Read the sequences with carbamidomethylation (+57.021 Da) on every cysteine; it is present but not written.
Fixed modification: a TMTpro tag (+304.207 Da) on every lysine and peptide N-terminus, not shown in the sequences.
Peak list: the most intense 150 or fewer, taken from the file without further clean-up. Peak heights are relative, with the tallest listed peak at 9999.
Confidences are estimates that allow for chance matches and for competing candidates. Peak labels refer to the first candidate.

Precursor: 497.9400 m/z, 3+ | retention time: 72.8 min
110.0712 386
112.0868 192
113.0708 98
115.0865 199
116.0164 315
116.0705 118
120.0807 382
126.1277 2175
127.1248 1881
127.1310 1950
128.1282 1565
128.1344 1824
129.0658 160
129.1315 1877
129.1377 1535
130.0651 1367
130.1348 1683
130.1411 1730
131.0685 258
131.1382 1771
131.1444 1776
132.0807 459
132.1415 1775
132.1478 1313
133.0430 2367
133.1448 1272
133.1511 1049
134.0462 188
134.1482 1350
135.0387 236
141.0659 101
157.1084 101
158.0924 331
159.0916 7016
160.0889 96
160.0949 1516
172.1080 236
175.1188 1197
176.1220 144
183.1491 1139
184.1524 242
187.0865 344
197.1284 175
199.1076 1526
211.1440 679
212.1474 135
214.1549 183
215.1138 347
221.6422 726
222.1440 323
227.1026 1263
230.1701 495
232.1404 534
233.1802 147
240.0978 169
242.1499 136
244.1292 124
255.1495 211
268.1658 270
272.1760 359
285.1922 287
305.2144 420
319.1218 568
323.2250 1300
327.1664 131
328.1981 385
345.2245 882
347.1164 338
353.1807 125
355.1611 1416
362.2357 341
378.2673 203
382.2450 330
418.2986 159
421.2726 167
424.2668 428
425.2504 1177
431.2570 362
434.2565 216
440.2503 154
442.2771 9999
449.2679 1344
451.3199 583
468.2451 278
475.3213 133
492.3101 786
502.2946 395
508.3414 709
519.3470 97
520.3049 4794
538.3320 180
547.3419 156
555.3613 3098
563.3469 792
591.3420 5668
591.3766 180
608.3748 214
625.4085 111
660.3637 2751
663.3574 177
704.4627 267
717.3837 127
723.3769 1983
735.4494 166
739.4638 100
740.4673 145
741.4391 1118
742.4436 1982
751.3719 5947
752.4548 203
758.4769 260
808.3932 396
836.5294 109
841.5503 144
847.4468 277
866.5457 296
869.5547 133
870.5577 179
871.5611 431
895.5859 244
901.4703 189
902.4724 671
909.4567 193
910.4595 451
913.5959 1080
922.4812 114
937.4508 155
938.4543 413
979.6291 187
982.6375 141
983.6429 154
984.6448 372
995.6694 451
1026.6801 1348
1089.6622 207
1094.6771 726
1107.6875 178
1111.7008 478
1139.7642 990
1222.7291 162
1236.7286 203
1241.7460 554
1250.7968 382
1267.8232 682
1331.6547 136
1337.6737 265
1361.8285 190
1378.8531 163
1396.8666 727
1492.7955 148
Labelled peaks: 175.1188 [y1 +R], 232.1404 [y2 +G], 345.2245 [y3 +L], 442.2771 [y4 +P], 221.6422 [y4++], 555.3613 [y5 +L], 741.4391 [y6 +W], 901.4703 [y7 +C], 362.2357 [b1 +G], 449.2679 [b2 +S], 520.3049 [b3 +A], 591.3420 [b4 +A], 751.3719 [b5 +C], 937.4508 [b6 +W], 157.1084 [y1-H2O], 158.0924 [y1-NH3], 215.1138 [y2-NH3], 328.1981 [y3-NH3], 424.2668 [y4-H2O], 425.2504 [y4-NH3], 538.3320 [y5-NH3], 431.2570 [b2-H2O], 502.2946 [b3-H2O], 421.2726 [a2], 492.3101 [a3], 563.3469 [a4], 723.3769 [a5], 909.4567 [a6], 183.1491 [internal LP-CO], 211.1440 [internal LP], 268.1658 [internal PLG], 319.1218 [internal CW-CO], 347.1164 [internal CW], 112.0868 [immonium R-NH3], 133.0430 [immonium C(cam)], 159.0916 [immonium W], 305.2144 [intact tag], 126.1277 [reporter], 127.1248 [reporter], 127.1310 [reporter], 128.1282 [reporter], 128.1344 [reporter], 129.1315 [reporter], 129.1377 [reporter], 130.1348 [reporter], 130.1411 [reporter], 131.1382 [reporter], 131.1444 [reporter], 132.1415 [reporter], 132.1478 [reporter], 133.1448 [reporter], 133.1511 [reporter], 134.1482 [reporter], 134.0462 [immonium C(cam) isotope], 160.0949 [immonium W isotope], 176.1220 [y1 isotope], 184.1524 [internal LP-CO isotope], 212.1474 [internal LP isotope], 222.1440 [y4++ isotope]
Assignment: GSAACWLPLGR [very high]
Mods: only the fixed ones | Precursor mass error: -0.5 ppm | Matched intensity: 70% | Bond coverage: 10 of 10 | Species: Rattus norvegicus | Order not shown by the fragments: none

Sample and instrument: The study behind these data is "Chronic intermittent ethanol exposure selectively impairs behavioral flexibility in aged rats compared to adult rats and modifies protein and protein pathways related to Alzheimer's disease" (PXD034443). Species: Rattus norvegicus. Sample details: material: hippocampus; time: young adult (8 weeks old at start); tmt mix: ethanol gavage and water gavage rats; fraction: 14. Cleaved with trypsin. The experiment used Q Exactive HF as its mass spectrometer.